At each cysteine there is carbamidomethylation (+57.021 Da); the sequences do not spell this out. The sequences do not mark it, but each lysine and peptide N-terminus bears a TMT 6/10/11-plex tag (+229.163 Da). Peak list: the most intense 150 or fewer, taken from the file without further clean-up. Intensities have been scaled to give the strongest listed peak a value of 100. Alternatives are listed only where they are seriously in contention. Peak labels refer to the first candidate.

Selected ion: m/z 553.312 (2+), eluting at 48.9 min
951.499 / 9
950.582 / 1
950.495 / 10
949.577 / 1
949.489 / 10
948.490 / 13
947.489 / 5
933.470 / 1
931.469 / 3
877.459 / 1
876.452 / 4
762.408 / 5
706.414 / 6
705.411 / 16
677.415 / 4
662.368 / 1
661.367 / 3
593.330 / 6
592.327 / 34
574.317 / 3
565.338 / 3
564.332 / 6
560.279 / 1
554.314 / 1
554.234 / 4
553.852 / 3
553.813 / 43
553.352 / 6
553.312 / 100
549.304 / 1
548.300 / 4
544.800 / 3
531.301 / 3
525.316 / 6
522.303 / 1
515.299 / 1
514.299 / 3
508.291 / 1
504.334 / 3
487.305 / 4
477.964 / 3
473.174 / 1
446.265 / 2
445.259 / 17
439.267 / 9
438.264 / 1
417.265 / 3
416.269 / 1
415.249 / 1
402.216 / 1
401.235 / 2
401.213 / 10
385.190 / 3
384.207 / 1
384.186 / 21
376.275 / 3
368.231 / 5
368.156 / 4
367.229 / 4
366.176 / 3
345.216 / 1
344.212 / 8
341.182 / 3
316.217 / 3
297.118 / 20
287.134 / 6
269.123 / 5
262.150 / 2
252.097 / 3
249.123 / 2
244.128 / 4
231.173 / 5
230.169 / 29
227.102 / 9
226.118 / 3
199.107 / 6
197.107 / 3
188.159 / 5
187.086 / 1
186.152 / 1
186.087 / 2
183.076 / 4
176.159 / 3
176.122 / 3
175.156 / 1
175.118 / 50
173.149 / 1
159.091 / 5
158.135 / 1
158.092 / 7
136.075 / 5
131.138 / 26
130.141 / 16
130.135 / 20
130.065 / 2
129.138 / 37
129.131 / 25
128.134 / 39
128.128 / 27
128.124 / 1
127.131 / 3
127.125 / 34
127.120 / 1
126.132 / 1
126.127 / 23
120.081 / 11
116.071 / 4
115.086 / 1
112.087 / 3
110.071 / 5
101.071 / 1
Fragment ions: 553.312 is precursor^2 | 175.118 is y1 | 553.813 is precursor^2 M+1 | 128.134 is reporter | 129.138 is reporter | 127.125 is reporter | 592.327 is b3 | 230.169 is cleaved tag | 128.128 is reporter | 131.138 is reporter | 129.131 is reporter | 126.127 is reporter | 384.186 is y3-NH3 | 130.135 is reporter | 445.259 is b2 | 130.141 is reporter | 705.411 is b4 | 120.081 is immonium F | 401.213 is y3 | 227.102 is int(PE) | 344.212 is b1 | 158.092 is y1-NH3 | 564.332 is a3 | 706.414 is b4 M+1 | 593.330 is b3 M+1 | 199.107 is int(PE-CO) | 287.134 is y2-NH3 | 231.173 is cleaved tag M+1 | 762.408 is y6 | 677.415 is a4 | 417.265 is a2 | 544.800 is precursor-NH3^2 | 661.367 is y5 | 385.190 is y3-NH3 M+1 | 127.131 is reporter | 514.299 is y4 | 565.338 is a3 M+1 | 574.317 is b3-H2O | 316.217 is a1 | 112.087 is immonium R-NH3 | 176.122 is y1 M+1 | 249.123 is int(TF) | 446.265 is b2 M+1 | 402.216 is y3 M+1 | 127.120 is reporter | 345.216 is b1 M+1 | 515.299 is y4 M+1 | 662.368 is y5 M+1 | 554.314 is precursor^2 M+2 | 126.132 is reporter | 128.124 is reporter
Candidates, best first:
  NTFIPER, probability 0.98
Theoretical neutral mass: 1104.6130 Da
Bond coverage: 5 of 6
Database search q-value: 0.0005
Precursor neutral mass: 1104.609 Da

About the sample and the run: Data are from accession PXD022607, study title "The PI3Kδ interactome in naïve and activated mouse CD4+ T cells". The sample was obtained from Mus musculus. Sample conditions: material: CD4+ T cell blasts; extract: streptavidin affinity purification; mixed: p110δ-AviTag vs control pull-down, unstimulated vs TCR-stimulated. Proteins were digested with trypsin. Measured on Q Exactive Plus (HCD).